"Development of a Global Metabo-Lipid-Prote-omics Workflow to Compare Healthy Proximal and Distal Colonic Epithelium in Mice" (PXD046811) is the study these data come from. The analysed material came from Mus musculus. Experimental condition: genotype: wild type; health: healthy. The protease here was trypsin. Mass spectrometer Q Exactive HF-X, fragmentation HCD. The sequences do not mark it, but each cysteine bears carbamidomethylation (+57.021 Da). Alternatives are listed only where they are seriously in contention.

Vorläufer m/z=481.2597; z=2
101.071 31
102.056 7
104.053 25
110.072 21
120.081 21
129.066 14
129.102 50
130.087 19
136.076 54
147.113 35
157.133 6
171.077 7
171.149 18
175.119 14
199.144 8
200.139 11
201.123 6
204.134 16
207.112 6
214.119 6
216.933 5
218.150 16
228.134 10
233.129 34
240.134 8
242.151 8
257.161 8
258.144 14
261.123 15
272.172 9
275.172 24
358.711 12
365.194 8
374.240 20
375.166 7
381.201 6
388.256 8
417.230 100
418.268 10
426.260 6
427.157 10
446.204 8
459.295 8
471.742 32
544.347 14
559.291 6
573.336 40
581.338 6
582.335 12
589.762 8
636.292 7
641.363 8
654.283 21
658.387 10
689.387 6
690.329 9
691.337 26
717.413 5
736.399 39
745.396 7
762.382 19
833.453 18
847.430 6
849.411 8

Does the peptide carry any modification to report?
No, none.

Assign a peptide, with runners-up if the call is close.
GAPYNALAGK
Confidence: 99%

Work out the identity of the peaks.
| m/z | ion |
|---|---|
| 417.230 | y8++ |
| 136.076 | immonium Y |
| 129.102 | y1-H2O |
| 573.336 | y6 |
| 736.399 | y7 |
| 147.113 | y1 |
| 233.129 | int PY-CO |
| 101.071 | a2 |
| 275.172 | y3 |
| 130.087 | y1-NH3 |
| 833.453 | y8 |
| 204.134 | y2 |
| 261.123 | int PY |
| 129.066 | b2 |
| 258.144 | y3-NH3 |
| 257.161 | y3-H2O |
| 388.256 | y4 |
| 459.295 | y5 |
| 242.151 | int LAG |
| 446.204 | int APYN |
| 375.166 | int PYN |
| 559.291 | int PYNAL |

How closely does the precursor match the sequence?
Against the calculated m/z of 481.2587, the error is +2.0 ppm.

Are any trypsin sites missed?
There are none.

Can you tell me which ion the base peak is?
m/z 417.230: y8++, the last 8 residues (PYNALAGK), charge 2+.

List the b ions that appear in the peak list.
b2.